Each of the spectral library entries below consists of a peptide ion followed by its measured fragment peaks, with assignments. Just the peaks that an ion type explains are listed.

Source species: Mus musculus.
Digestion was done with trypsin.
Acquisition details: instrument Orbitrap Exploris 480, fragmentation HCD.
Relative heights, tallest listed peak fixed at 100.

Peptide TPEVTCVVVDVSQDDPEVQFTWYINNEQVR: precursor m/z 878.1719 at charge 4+
274.184 [11] y2
302.131 [10] internal DVS
326.171 [21] internal PEV
331.124 [13] internal SQD
377.182 [10] internal QFT
427.220 [15] b4
446.149 [28] internal SQDD
454.228 [20] internal PEVQ
518.259 [11] y8 2+
531.285 [17] y4
645.328 [22] y5
730.338 [67] b7
759.377 [66] y6
811.388 [15] b8-H2O
829.413 [100] b8
872.451 [61] y7
873.450 [61] y7 M+1
928.474 [38] b9
961.970 [30] y15 2+
1035.521 [56] y8
1043.503 [97] b10
1142.562 [21] b11
1184.548 [14] y19 2+
1221.587 [38] y9
1222.592 [43] y9 M+1
1322.638 [27] y10
1469.720 [20] y11
1470.711 [20] y11 M+1
1587.697 [14] b15
1597.760 [22] y12
Probability correct: 98%

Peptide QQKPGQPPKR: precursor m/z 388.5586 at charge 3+
175.119 [4] y1
239.113 [2] b2-H2O
240.097 [2] b2-NH3
249.162 [14] y4 2+
257.124 [1] b2
283.139 [3] internal PGQ
304.679 [2] y5-NH3 2+
325.666 [3] b6-NH3 2+
367.208 [1] b3-H2O
381.716 [2] y7-NH3 2+
382.555 [75] p-H2O 3+
382.886 [100] p-NH3 3+
390.229 [19] y7 2+
400.266 [7] y3
445.763 [1] y8-NH3 2+
454.275 [7] y8 2+
497.318 [24] y4
509.794 [1] y9-NH3 2+
522.265 [3] b5-NH3
539.292 [3] b5
649.338 [2] b6-H2O
650.330 [3] b6-NH3
682.400 [1] y6
779.452 [2] y7
Probability correct: 99%